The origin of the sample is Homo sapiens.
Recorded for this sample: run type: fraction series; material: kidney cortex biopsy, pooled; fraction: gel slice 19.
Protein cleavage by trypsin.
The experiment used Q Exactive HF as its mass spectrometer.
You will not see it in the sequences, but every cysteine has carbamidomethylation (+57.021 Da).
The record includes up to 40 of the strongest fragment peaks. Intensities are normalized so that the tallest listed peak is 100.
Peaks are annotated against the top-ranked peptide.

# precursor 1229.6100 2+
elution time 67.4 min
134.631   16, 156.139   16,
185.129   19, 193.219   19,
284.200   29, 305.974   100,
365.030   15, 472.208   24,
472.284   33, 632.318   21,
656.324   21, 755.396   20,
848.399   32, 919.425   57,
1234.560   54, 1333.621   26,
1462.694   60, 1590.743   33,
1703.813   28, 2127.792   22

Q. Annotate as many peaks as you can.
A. 185.129 b2; 284.200 b3; 472.284 y4; 632.318 y5; 656.324 b7; 755.396 b8; 848.399 y7; 919.425 y8; 1234.560 y11; 1333.621 y12; 1462.694 y13; 1590.743 y14; 1703.813 y15

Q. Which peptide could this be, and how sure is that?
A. AIVAGDEVIQEVDTVASECPSLR - secure

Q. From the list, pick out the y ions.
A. y4, y5, y7, y8, y11, y12, y13, y14 and y15.

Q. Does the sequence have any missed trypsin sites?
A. There are none.

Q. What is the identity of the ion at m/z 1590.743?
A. The peak at m/z 1590.743 belongs to y14, i.e. the last 14 residues (QEVDTVASECPSLR), charge 1+.

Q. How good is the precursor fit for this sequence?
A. The calculated value is m/z 1229.6101, and the resulting error is -0.1 ppm.